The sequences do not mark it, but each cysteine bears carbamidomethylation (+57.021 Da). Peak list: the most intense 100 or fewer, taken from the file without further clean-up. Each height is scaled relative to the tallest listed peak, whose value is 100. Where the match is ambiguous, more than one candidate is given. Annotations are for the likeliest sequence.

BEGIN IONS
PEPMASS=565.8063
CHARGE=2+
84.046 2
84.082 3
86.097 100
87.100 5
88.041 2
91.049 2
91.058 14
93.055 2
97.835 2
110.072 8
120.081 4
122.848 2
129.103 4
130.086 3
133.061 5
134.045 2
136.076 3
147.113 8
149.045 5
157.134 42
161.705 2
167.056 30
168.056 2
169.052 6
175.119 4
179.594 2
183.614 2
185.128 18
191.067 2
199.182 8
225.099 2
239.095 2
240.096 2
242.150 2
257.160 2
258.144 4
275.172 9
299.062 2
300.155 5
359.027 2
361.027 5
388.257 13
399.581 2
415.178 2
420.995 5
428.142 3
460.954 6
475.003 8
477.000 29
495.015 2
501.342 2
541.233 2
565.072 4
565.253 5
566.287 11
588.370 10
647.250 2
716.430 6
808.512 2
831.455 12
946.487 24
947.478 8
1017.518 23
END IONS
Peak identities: 86.10: imm. L/I | 157.13: a2 | 946.49: y8 | 1017.52: y9 | 185.13: b2 | 388.26: y3 | 831.46: y7 | 588.37: y5 | 275.17: y2 | 147.11: y1 | 716.43: y6 | 300.16: b3 | 87.10: imm. L/I isotope | 129.10: y1-H2O | 258.14: y2-NH3 | 84.08: imm. K-NH3 | 130.09: y1-NH3 | 84.05: imm. Q-NH3 | 257.16: y2-H2O | 501.34: y4 | 415.18: b4 | 242.15: int. LQ | 88.04: imm. D
Likeliest peptide: LADDQSLLQK
Conf.: confident, 99%
Modified residues: none
Elemental formula: C48H83N13O18
Theoretical neutral mass: 1129.5979 Da
Bond coverage: 9 of 9

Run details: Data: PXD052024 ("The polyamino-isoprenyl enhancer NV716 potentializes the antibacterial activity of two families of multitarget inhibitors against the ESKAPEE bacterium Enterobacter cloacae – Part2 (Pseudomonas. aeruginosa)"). This sample is of Pseudomonas aeruginosa BWHPSA046 origin. Sample details: strain: PAO1; material: total cell lysate; extract: streptavidin enrichment of desthiobiotin-clicked proteins. Cleavage enzyme: trypsin. Spectrometer: Q Exactive Plus. The peak lists were processed by MaxQuant, which moves fragments of known charge to their 1+ m/z.